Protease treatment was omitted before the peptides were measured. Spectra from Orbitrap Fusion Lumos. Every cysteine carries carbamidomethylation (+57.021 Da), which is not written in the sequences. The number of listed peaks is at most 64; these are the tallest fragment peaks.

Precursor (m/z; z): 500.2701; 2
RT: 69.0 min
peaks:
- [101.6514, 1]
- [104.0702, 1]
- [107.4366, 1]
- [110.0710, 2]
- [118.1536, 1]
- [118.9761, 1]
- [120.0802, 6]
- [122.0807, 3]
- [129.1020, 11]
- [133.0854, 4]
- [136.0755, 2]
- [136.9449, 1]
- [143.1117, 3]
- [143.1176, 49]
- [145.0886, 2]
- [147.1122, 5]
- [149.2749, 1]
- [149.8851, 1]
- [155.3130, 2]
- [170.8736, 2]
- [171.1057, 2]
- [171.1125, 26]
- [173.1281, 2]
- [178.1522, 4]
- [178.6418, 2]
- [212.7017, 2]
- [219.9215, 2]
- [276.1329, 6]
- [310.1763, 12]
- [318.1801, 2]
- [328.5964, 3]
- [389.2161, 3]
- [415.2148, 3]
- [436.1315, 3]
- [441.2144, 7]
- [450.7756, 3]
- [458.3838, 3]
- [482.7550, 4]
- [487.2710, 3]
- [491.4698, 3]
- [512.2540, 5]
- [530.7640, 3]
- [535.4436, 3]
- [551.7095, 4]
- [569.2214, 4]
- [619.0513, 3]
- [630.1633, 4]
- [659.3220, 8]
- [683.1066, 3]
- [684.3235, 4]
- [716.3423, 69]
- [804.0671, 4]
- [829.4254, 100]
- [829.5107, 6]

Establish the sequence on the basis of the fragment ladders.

Converting the precursor at m/z 500.2701 (2+) to neutral mass gives 998.526 Da.

y-ion ladder, read starting at the C-terminus, from H2O plus a proton (19.018):
y1 147.1122: +128.0944 = K
y2 310.1763: +163.0641 = Y
y3 441.2144: +131.0381 = M
y4 512.2540: +71.0396 = A
y5 659.3220: +147.0680 = F
y6 716.3423: +57.0203 = G
y7 829.4254: +113.0831 = L/I
From: last y ion; to: whole peptide (MH+); difference: 170.11 = possibly A + V, or G + L/I

So far the sequence reads (170.11 Da)LGFAMYK, with masses in place of the unread parts. L stands for leucine or isoleucine, which have the same mass.

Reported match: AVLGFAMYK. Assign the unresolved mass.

AV weighs 170.106, for the gap of 170.11.
Whole peptide: calculated 998.526 Da, measured 998.526.

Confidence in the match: high, 99%
Identified fragments: 147.1122 [y1], 310.1763 [y2], 441.2144 [y3], 512.2540 [y4], 659.3220 [y5], 716.3423 [y6], 829.4254 [y7], 415.2148 [y7^2+], 171.1125 [b2], 129.1020 [y1-H2O], 143.1176 [a2], 276.1329 [GFA internal], 318.1801 [LGF internal], 389.2161 [LGFA internal], 120.0802 [F immonium], 136.0755 [Y immonium]